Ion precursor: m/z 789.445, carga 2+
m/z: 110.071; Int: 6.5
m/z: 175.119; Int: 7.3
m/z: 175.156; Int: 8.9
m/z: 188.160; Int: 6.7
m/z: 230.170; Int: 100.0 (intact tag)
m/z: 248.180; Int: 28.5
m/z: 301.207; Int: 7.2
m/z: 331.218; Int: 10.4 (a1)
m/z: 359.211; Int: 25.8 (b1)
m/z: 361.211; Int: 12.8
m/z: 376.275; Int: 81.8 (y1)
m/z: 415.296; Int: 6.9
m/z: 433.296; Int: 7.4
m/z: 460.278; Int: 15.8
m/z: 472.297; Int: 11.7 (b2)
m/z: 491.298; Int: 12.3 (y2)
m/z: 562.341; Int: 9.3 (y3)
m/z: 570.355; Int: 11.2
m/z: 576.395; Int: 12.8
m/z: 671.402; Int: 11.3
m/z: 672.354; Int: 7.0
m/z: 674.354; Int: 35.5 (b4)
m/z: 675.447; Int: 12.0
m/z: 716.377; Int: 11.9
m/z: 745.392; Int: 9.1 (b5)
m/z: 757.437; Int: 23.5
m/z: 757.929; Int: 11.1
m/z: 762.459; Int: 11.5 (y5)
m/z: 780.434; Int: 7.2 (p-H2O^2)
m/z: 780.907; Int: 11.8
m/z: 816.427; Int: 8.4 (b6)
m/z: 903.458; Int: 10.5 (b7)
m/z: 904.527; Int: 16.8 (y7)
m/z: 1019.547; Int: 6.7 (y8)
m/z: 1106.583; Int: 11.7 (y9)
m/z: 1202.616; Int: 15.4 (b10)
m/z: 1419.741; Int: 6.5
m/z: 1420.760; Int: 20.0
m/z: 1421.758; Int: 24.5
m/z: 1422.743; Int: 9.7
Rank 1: (tmt)-ELSDAASLADK(tmt)
Certainty: confident
Alternatives: none
Share of listed intensity explained: 58% | Species: Gallus gallus | Precursor neutral mass: 1576.875 Da | Order not shown by the fragments: none

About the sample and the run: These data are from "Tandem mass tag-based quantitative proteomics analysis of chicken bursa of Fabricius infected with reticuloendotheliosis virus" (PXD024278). Organism(s): Gallus gallus. Experimental condition: strain: specific-pathogen-free chicken; material: bursa of Fabricius; fraction: 5. Digestion protease: trypsin. Run on Q Exactive Plus, fragmented with HCD.